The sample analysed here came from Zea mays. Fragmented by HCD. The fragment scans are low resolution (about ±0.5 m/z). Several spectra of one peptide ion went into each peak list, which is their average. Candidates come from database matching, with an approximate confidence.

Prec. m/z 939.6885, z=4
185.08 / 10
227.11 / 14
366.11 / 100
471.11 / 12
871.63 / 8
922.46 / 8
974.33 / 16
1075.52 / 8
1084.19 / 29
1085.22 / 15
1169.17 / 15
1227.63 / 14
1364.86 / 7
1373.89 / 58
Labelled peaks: 1227.63: y10, 1084.19: y18²⁺, 1169.17: y20²⁺, 1373.89: y25²⁺, 974.33: y27³⁺, 366.11: b3, 1364.86: y25-H2O²⁺
Suggested sequence: EHVPEEDSSPGPGTGLVHGDYRPDNLVFHPTEDR
Probability: 60%